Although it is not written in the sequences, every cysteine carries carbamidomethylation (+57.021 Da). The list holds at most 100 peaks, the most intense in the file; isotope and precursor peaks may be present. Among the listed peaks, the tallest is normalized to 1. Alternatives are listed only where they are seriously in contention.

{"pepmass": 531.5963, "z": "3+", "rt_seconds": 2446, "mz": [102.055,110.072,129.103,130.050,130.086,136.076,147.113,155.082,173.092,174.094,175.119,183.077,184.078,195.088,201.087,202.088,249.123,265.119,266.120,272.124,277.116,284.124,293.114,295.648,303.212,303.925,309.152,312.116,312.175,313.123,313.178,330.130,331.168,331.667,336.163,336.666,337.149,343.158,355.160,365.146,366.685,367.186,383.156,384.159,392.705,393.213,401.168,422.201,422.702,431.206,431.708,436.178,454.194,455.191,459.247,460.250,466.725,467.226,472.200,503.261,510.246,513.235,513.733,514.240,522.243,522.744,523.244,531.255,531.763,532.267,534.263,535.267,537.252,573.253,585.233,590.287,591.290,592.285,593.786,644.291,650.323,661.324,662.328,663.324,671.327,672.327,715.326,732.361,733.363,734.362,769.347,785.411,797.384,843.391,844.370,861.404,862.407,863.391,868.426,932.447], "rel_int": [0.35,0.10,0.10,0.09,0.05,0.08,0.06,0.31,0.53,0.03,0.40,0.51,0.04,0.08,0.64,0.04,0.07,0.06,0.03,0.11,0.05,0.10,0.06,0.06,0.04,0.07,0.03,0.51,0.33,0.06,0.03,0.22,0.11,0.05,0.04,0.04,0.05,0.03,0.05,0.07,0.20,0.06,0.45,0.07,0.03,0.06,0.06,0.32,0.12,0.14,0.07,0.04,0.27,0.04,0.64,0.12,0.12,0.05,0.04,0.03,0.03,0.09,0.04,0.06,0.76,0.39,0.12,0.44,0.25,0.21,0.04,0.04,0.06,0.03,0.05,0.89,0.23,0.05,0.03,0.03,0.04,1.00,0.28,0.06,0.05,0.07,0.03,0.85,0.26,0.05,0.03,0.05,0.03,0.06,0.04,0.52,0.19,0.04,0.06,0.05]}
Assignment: no peptide assigned
Neutral mass: 1591.767 Da

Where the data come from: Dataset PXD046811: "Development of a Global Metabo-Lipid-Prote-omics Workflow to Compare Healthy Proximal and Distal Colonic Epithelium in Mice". The sample originates from Mus musculus. The sample: genotype: wild type; health: healthy. Cleavage enzyme: trypsin. Recorded with HCD fragmentation (instrument: Q Exactive HF-X).